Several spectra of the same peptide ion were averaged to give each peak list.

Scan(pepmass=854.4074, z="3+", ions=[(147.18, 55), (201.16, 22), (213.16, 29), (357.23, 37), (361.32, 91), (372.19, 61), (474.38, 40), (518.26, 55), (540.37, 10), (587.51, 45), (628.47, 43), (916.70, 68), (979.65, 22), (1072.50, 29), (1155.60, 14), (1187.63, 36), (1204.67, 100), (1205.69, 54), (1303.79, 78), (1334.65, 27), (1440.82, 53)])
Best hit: C(cam)NNELVDLYHVEEEDDIITLK (fairly confident)
Calculated monoisotopic mass: 2560.2003 Da | Intensity explained: 76% | Residues the ladder does not order: C1-E4, L5-V6, D7-Y9, E12-D16, T19-L20
Peak annotations:
mz,ion
1204.67,y10
361.32,y3
1303.79,y11
916.70,y15++
372.19,b3-NH3
147.18,y1
518.26,b4
1205.69,y10 M+1
1440.82,y12
587.51,y5
474.38,y4
1187.63,y10-NH3

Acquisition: Sample: Zea mays. Fragmentation = HCD. Expect fragment mass errors of up to 0.5 m/z.